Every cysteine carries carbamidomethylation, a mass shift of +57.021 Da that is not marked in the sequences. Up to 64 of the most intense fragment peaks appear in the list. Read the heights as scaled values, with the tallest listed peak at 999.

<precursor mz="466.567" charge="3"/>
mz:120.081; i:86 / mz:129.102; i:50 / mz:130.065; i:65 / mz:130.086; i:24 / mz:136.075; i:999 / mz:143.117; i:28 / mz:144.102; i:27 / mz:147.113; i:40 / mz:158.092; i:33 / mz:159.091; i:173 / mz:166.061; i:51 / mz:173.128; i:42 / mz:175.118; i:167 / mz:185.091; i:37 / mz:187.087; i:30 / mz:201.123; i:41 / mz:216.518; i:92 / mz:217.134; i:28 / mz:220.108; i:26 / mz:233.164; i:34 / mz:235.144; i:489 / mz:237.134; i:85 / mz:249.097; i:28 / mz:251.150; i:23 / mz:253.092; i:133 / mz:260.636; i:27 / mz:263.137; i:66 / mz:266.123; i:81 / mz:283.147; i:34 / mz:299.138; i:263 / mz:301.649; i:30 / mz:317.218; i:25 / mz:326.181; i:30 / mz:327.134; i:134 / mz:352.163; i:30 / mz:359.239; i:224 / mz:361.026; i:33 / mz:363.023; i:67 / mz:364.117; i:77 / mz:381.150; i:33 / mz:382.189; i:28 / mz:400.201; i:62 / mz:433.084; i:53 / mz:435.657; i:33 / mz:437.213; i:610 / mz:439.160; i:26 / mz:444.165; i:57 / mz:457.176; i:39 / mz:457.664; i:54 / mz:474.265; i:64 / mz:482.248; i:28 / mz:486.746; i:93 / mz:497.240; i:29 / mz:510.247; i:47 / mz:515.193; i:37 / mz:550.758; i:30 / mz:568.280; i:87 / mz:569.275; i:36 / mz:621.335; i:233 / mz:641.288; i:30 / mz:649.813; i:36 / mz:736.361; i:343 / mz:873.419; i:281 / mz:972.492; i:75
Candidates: {"VYYVHDFDALR": 0.99}
Modified residues: none
Matched intensity: 71%
Precursor neutral mass: 1396.679 Da
Annotated peaks: 120.081: immonium F; 136.075: immonium Y; 158.092: y1-NH3; 175.118: y1; 235.144: a2; 237.134: int. VH; 253.092: int. HD; 263.137: b2; 299.138: int. YY-CO; 327.134: int. YY; 352.163: int. VHD; 359.239: y3; 437.213: y7 2+; 474.265: y4; 486.746: y8 2+; 568.280: y9 2+; 621.335: y5; 649.813: y10 2+; 736.361: y6; 873.419: y7; 972.492: y8

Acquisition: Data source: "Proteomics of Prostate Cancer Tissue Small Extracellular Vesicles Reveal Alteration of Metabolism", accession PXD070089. The analysed material came from Mus musculus. Experimental condition: material: prostate tissue small extracellular vesicles; extract: ultracentrifugation with iodixanol density cushion. Proteins were subjected to digestion with trypsin. Instrument and fragmentation method: Q Exactive HF, HCD.